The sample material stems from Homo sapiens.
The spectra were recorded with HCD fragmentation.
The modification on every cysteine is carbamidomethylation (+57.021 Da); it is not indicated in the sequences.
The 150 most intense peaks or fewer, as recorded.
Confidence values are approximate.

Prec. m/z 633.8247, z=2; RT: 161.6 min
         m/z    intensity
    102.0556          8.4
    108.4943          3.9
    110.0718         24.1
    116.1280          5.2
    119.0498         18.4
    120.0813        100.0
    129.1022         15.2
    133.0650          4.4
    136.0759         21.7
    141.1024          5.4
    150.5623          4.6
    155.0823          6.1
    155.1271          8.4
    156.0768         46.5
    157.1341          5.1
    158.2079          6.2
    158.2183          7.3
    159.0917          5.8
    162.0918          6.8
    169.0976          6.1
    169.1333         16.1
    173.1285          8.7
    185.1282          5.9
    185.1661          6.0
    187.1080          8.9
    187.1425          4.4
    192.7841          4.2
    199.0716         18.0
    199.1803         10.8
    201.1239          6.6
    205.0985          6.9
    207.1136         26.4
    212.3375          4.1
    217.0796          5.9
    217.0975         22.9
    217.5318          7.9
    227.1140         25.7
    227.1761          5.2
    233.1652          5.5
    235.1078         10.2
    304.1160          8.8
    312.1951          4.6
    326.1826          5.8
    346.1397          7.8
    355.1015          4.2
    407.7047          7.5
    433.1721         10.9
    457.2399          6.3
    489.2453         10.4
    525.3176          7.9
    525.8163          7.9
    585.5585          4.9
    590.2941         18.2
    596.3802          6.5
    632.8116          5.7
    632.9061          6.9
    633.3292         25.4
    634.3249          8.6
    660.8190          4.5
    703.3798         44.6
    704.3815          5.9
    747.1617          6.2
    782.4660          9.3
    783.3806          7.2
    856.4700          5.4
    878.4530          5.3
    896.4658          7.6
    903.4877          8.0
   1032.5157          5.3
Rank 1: FSESILTYVAH
Probability correct: 99%
PTMs: none
Elemental formula: C59H87N13O18
Calculated mass: 1265.6292 Da
Mass error: +4.5 ppm
Share of listed intensity explained: 56%
Bonds covered: 8 of 10
Protein: Receptor-type tyrosine-protein phosphatase N2 (PTPRN2, Q92932)
Organism: Homo sapiens
Fragment assignments: y1 156.0768, y2 227.1140, y3 326.1826, y4 489.2453, y5 590.2941, y6 703.3798, y8 903.4877, b2 235.1078, b2-H2O 217.0975, b3-H2O 346.1397, b4-H2O 433.1721, a2 207.1136, internal SI-CO 173.1285, internal IL-CO 199.1803, internal SI 201.1239, internal IL 227.1761, internal SES 304.1160, imm(E) 102.0556, imm(H) 110.0718, imm(F) 120.0813, imm(Y) 136.0759, y6+i 704.3815